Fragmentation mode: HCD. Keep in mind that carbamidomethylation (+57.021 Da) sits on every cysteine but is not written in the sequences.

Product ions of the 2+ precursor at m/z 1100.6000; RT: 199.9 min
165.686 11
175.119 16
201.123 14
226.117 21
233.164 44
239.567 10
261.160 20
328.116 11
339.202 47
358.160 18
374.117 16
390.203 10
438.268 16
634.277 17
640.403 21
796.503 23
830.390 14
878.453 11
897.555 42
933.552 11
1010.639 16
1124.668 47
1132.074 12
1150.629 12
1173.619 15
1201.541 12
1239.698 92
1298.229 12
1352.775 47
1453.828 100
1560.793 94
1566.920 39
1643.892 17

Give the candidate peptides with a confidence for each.
LFEDELTLDNLTRPQLVAL (very high, 99%)

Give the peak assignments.
ion	m/z
y6	640.403
y7	796.503
y8	897.555
y9	1010.639
y10	1124.668
y11	1239.698
y12	1352.775
y13	1453.828
y14	1566.920
b2	261.160
b3	390.203
b5	634.277
b13	1560.793
b7-18	830.390
a2	233.164
int. PQ	226.117
int. PQL	339.202
int. DEL	358.160
int. EDE	374.117
int. PQLV	438.268

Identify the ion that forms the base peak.
You are looking at y13 at m/z 1453.828, which corresponds to the last 13 residues (TLDNLTRPQLVAL), charge 1+.

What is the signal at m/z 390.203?
At m/z 390.203: b3, corresponding to the first 3 residues (LFE), charge 1+.

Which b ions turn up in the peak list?
b2, b3, b5 and b13.

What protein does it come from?
Mitochondrial proton/calcium exchanger protein (LETM1, O95202), residues 311 to 329.